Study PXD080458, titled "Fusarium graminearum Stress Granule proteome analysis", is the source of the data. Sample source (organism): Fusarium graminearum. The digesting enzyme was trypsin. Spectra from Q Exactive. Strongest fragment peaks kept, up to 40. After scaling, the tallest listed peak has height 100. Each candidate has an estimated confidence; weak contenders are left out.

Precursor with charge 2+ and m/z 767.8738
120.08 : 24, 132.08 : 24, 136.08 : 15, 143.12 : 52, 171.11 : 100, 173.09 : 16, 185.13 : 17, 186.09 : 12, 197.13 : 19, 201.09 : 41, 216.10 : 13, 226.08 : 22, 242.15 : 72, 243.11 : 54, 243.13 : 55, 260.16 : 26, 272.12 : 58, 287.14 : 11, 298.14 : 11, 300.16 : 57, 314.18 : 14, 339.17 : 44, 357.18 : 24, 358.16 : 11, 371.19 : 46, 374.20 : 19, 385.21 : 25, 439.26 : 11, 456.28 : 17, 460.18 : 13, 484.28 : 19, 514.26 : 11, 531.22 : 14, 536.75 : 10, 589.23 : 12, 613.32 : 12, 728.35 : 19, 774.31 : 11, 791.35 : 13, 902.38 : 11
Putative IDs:
* VAEALEDFNTANQL 99%
Theoretical neutral mass: 1533.7311 Da; Share of listed intensity explained: 76%; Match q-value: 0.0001; Source protein: Fructose-bisphosphate aldolase (FUG_LOCUS55383, A0A2H3FZY5); Organism: Gibberella zeae; Measured neutral mass: 1533.733 Da
Fragment matches: y2 at 260.16, y3 at 374.20, b2 at 171.11, b3 at 300.16, b4 at 371.19, b5 at 484.28, b6 at 613.32, b7 at 728.35, y2-H2O at 242.15, y2-NH3 at 243.13, y3-NH3 at 357.18, a2 at 143.12, a5 at 456.28, int TA at 173.09, int AL at 185.13, int AN at 186.09, int AE at 201.09, int NT at 216.10, int NQ at 243.11, int AEA at 272.12, int NTA at 287.14, int LED at 358.16, int AEAL at 385.21, immonium F at 120.08